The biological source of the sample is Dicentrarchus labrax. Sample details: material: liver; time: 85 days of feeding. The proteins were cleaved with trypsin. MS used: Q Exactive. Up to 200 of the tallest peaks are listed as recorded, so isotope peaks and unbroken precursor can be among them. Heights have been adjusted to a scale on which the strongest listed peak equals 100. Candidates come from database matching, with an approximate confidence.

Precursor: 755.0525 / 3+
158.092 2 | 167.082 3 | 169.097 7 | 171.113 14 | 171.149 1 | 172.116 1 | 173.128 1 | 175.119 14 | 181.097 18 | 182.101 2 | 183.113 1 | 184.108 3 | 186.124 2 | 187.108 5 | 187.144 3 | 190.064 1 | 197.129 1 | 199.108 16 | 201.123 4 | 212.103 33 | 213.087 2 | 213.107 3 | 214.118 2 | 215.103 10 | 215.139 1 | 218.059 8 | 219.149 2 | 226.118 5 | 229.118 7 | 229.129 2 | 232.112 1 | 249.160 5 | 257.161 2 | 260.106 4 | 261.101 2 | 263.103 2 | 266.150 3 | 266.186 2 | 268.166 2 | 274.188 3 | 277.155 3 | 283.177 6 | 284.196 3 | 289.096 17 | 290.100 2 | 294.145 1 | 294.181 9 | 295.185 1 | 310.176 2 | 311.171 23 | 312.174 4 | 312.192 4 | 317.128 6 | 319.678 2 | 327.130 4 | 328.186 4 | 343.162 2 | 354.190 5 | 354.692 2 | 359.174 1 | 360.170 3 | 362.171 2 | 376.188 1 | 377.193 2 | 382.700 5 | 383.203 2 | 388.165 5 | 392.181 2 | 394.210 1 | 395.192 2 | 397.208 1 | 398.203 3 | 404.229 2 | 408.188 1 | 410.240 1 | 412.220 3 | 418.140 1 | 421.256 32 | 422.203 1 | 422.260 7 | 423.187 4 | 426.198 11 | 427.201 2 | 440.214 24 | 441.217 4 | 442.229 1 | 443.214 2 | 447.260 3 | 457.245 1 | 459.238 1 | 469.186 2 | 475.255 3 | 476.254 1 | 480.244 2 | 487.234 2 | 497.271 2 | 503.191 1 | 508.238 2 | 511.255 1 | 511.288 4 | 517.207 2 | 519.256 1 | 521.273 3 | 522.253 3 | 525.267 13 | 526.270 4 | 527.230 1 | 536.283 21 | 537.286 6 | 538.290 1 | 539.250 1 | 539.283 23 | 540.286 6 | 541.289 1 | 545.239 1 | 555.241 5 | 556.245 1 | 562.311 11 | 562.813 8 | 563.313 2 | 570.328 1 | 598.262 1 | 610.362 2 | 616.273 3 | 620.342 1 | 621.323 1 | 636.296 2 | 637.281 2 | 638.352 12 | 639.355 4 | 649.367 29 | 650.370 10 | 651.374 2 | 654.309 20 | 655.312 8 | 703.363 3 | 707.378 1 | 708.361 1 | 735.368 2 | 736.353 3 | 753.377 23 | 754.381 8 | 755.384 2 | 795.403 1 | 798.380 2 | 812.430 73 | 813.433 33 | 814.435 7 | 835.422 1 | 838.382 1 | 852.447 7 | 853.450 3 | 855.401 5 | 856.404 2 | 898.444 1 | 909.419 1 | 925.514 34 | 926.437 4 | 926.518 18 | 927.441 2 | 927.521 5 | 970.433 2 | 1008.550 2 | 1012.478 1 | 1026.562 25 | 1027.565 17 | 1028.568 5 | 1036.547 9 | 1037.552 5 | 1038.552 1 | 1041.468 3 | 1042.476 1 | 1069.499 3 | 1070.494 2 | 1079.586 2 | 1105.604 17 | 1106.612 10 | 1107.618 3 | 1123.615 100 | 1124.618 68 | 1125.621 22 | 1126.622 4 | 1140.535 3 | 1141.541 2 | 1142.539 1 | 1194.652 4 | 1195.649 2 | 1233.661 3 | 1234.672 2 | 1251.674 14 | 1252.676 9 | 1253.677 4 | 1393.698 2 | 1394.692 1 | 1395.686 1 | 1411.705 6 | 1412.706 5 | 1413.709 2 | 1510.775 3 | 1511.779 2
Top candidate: VDPNVEVVC(cam)GAPTIYLDFVR [very strong]
Share of listed intensity explained: 88%
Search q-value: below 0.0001
Source protein: Triosephosphate isomerase (tpi1b, A0A8P4KHR7)
Measured neutral mass: 2262.136 Da
Peak labels: y9 1123.615, y6 812.430, y9 13C 1124.618, y7 925.514, int PN 212.103, y6 13C 813.433, y3 421.256, y5 649.367, y8 1026.562, int PNVE 440.214, int PNVEV 539.283, int PNV 311.171, b7 753.377, y9 13C2 1125.621, y4 536.283, b6 654.309, int PT-H2O 181.097, y7 13C 926.518, int C(cam)GA 289.096, y8 13C 1027.565, y9-H2O 1105.604, int PT 199.108, y11 1251.674, int PT-CO 171.113, y1 175.119, b5 525.267, int PNVEVV 638.352, b4 426.198, y9^2+ 562.311, b2 215.103, y9-H2O 13C 1106.612, y5 13C 650.370, y11 13C 1252.676, int PTI-H2O 294.181, b7 13C 754.381, y9^2+ 13C 562.813, b6 13C 655.312, int C(cam)G 218.059, y6 13C2 814.435, y3 13C 422.260, int VE 229.118, b8 852.447, int AP 169.097, int PNVEV 13C 540.286, y12 1411.705, int VC(cam)G 317.128, y4 13C 537.286, int VC(cam)GA 388.165, y12 13C 1412.706, y7 13C2 927.521, int IY-CO 249.160, int GAP 226.118, y8 13C2 1028.568, a2 187.108, y11 13C2 1253.677, int PNVE 13C 441.217, int PTI 312.192, y9 13C3 1126.622, int DPN 327.130, int VC(cam) 260.106, b5 13C 526.270, y10 1194.652, int PNVEVV 13C 639.355, int PNV 13C 312.174, int VE-CO 201.123, int VEV 328.186, y2 274.188, b11 1140.535, int PTIY 475.255, b10 1069.499, int IY 277.155, int TI-CO 187.144, b8 13C 853.450, y9-H2O 13C2 1107.618, int PN 13C 213.107, b7-NH3 736.353, y6-NH3^2+ 398.203, int PTIYLD 703.363, y11-H2O 1233.661, y13 1510.775, int PN-CO 184.108, y9^2+ 13C2 563.313, int NV 214.118, y12 13C2 1413.709, b7 13C2 755.384, int YLD 392.181, b4 13C 427.201, b11 13C 1141.541, y11-H2O 13C 1234.672, b6-NH3 637.281, int C(cam)GA 13C 290.100, b7-H2O 735.368, y3-NH3 404.229, int NV-CO 186.124, int DFV 362.171, int NVE 343.162, y10 13C 1195.649, y2-NH3 257.161, y13 13C 1511.779, y1-NH3 158.092, y12-H2O 1393.698, a5 497.271, b10 13C 1070.494, y5 13C2 651.374, b5-NH3 508.238, int DP 213.087, int VEV-H2O 310.176, int DF 263.103, y8-H2O 1008.550, int PT-H2O 13C 182.101, b6-H2O 636.296, y6-NH3 795.403, int PTI-H2O 13C 295.185, b4-H2O 408.188, b8-NH3 835.422, int LDF 376.188, y12-H2O 13C2 1395.686, int TI-H2O 197.129, int VVC(cam) 359.174, y4-NH3 519.256, int TI 215.139, y12-H2O 13C 1394.692, int VC(cam)-CO 232.112, int C(cam)G-CO 190.064, b11 13C2 1142.539, int PT-CO 13C 172.116, b9 1012.478, int PNVEV 13C2 541.289, int NVEV 442.229, b3-H2O 294.145, y4 13C2 538.290, int YLDF 539.250